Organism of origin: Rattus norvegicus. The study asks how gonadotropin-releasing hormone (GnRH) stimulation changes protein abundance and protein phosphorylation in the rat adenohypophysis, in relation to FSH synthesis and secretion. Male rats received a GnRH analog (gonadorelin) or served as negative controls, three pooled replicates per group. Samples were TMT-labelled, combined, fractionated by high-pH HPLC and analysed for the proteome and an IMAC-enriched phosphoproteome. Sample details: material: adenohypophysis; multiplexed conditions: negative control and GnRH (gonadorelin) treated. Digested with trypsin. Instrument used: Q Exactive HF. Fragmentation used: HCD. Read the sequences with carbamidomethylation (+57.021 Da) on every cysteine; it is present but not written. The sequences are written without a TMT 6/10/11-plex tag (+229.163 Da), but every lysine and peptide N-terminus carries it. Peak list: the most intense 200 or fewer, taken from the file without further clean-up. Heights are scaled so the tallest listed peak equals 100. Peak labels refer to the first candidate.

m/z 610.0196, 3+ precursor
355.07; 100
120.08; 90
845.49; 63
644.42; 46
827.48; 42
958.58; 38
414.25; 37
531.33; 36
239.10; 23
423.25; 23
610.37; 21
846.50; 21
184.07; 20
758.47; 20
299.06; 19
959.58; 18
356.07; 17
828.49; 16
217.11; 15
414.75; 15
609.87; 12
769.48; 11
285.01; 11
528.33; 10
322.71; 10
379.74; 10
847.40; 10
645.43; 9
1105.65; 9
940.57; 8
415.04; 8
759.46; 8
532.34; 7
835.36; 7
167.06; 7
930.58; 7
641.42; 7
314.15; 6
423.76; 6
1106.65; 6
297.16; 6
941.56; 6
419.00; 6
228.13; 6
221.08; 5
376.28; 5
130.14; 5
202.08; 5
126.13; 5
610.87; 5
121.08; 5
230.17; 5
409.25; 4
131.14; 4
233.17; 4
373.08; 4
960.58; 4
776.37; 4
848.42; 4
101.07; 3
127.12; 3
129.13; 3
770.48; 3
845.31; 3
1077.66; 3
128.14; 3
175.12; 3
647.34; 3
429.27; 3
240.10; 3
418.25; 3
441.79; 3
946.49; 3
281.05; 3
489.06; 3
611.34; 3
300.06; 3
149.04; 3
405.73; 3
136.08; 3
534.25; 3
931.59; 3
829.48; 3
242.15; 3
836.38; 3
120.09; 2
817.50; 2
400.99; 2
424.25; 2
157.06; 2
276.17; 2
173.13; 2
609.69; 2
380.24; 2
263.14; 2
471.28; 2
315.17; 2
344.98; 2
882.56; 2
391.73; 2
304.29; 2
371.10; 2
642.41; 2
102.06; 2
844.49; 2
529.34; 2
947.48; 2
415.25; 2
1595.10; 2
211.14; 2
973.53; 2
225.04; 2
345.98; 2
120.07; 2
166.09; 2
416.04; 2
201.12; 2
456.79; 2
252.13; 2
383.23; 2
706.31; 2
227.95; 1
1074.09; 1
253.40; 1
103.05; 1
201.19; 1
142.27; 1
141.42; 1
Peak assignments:
175.12  y1 +R
276.17  y2 +T
534.25  y4 +EE
647.34  y5 +L
776.37  y6 +E
946.49  y8 +VA
429.27  b2 +AQ
528.33  b3 +V
641.42  b4 +L
769.48  b5 +Q
882.56  b6 +L
315.17  y5-H2O 2+
101.07  immonium Q
102.06  immonium E
230.17  tag ion
126.13  reporter
127.12  reporter
128.14  reporter
129.13  reporter
130.14  reporter
131.14  reporter
529.34  b3 iso1
770.48  b5 iso1
First choice: AQVLQLVAELEETR, probability 90%
Chemical formula: C77[13C]4H139N20[15N]O26
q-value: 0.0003
Protein: Coiled-coil domain containing 136 (Ccdc136, D4AAR7)
Location: 175-188
Protein's organism: Rattus norvegicus
Precursor neutral mass: 1827.037 Da
Residues whose order the peaks leave open: A1-Q2, V7-A8